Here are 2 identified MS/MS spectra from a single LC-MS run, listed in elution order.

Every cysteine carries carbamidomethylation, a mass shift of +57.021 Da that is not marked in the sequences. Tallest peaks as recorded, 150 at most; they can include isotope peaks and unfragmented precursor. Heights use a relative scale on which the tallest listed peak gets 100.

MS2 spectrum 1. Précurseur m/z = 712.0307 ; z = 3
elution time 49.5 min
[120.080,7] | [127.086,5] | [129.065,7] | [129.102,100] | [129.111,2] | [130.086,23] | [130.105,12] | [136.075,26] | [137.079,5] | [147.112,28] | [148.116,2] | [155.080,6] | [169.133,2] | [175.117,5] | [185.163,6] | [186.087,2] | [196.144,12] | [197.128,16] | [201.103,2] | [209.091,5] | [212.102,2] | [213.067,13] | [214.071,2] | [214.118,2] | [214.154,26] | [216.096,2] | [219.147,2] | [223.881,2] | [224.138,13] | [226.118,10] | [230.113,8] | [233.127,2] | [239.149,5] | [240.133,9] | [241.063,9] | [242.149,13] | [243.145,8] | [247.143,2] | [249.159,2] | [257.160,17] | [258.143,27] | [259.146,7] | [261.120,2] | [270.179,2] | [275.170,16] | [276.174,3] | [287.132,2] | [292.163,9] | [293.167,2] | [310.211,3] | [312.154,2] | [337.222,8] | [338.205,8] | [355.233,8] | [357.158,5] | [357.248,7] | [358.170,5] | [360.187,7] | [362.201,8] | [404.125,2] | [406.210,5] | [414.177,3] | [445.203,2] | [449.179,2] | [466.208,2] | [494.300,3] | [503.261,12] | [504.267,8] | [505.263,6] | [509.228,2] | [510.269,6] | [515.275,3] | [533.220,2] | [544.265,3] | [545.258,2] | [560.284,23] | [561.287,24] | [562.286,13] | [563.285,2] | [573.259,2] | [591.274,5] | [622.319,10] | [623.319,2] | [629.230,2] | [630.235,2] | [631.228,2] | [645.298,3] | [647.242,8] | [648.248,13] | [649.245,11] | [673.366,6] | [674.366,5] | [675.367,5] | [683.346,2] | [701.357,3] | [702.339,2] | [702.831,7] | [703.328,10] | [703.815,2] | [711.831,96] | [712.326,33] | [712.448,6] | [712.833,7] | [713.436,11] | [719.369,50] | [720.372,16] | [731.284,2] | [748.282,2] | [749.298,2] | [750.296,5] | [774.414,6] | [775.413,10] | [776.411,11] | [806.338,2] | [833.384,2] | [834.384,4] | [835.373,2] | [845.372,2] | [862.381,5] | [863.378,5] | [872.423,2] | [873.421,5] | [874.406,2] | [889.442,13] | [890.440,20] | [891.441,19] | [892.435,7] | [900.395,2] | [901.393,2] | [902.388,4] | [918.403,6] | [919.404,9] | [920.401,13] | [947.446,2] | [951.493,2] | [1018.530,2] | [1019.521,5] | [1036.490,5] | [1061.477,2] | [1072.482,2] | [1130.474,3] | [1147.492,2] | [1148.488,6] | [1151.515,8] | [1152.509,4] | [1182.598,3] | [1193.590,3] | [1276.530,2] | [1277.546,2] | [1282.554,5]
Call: QLIVGVNKMDSTEPPYSQK (prob. 0.99)
Fragment matches: 129.102 y1-H2O+, 719.369 y6+, 147.112 y1+, 258.143 y2-NH3+, 136.075 immonium Y, 214.154 a2+, 130.086 y1-NH3+, 257.160 y2-H2O+, 275.170 y2+, 720.372 y6+ M+1, 224.138 b2-H2O+, 242.149 b2+, 130.105 y1-H2O+ M+1, 622.319 y5+, 355.233 b3+, 362.201 y3+, 337.222 b3-H2O+, 338.205 b3-NH3+, 1151.515 y10+, 259.146 y2-NH3+ M+1, 360.187 y6++, 137.079 immonium Y M+1, 1282.554 y11+, 1036.490 y9+, 1152.509 y10+ M+1, 701.357 y6-H2O+, 494.300 b5-NH3+, 276.174 y2+ M+1, 702.339 y6-NH3+, 270.179 internal-IVG, 148.116 y1+ M+1, 445.203 internal-PPYS, 623.319 y5+ M+1

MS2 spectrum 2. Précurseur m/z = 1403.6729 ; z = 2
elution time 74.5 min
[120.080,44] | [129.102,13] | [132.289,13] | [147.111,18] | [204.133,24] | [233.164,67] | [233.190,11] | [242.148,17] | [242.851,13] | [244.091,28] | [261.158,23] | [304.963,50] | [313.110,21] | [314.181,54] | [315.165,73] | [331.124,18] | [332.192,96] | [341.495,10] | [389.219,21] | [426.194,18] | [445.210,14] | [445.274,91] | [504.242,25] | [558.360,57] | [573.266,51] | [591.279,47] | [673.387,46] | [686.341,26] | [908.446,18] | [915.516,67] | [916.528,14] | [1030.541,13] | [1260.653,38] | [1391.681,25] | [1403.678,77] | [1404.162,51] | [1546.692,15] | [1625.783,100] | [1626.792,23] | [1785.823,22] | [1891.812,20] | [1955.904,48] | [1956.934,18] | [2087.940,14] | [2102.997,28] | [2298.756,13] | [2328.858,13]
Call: FIQDSIFGLCPHMTEDNKDLIQGK (prob. 0.99)
Fragment matches: 1625.783 y14+, 332.192 y3+, 445.274 y4+, 1403.678 precursor++, 315.165 y3-NH3+, 233.164 a2+, 915.516 y8+, 558.360 y5+, 314.181 y3-H2O+, 573.266 b5-H2O+, 1955.904 y17+, 591.279 b5+, 673.387 y6+, 120.080 immonium F, 1260.653 y11+, 244.091 internal-QD, 2102.997 y18+, 686.341 b6-H2O+, 504.242 b4+, 1391.681 y12+, 204.133 y2+, 1626.792 y14+ M+1, 261.158 b2+, 1785.823 y15+, 389.219 b3+, 313.110 internal-QDS-H2O, 1891.812 b16+, 908.446 b8+, 147.111 y1+, 331.124 internal-QDS, 242.148 internal-IQ, 1546.692 b13+, 1030.541 y9+, 129.102 y1-H2O+

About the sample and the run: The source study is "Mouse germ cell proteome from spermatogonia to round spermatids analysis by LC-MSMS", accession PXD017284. The material is from Mus musculus. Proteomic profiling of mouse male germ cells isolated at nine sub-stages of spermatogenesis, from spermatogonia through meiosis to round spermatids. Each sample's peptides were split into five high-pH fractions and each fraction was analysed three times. The peptides come from proteins digested with trypsin. Instrument: Q Exactive HF; fragmentation: HCD.